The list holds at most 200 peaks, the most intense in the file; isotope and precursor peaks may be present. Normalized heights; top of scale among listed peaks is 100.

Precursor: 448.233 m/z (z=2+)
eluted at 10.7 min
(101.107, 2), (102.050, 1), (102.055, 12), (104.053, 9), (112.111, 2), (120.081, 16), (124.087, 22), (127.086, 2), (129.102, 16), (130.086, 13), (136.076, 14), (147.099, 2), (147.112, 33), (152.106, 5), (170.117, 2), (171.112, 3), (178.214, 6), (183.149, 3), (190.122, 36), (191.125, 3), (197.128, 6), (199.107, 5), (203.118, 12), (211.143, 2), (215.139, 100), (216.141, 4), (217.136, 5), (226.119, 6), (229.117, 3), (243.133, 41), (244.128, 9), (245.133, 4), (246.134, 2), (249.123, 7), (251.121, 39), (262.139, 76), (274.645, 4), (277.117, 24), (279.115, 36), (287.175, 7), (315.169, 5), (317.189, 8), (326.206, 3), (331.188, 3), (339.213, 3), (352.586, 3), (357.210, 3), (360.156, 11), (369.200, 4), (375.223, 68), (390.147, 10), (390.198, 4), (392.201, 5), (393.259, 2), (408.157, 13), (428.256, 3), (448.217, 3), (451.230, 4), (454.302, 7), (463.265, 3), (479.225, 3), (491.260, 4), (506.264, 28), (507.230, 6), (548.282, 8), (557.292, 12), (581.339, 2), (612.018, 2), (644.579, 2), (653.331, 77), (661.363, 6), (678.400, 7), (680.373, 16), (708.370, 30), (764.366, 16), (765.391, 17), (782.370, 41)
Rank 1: LEFMLDK
Reliability: very strong, 99%
Mods: none | Explained intensity: 70%
Marked peaks: 215.14 (a2), 653.33 (y5), 262.14 (y2), 375.22 (y3), 243.13 (b2), 782.37 (y6), 251.12 (internal FM-CO), 279.12 (internal FM), 147.11 (y1), 506.26 (y4), 277.12 (internal EF), 764.37 (y6-H2O), 120.08 (imm. F), 129.10 (y1-H2O), 408.16 (internal EFM), 130.09 (y1-NH3), 102.06 (imm. E), 360.16 (internal MLD), 390.15 (internal EFM-H2O), 244.13 (y2-H2O), 104.05 (imm. M), 249.12 (internal EF-CO), 217.14 (internal ML-CO), 392.20 (internal FML), 245.13 (internal ML), 390.20 (b3), 216.14 (a2 isotope), 229.12 (internal LD), 357.21 (y3-H2O), 101.11 (imm. K)

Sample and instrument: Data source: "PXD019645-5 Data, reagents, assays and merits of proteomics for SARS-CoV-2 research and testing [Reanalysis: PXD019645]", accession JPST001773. Proteins were proteolysed with trypsin. These spectra were measured on Orbitrap Fusion Lumos.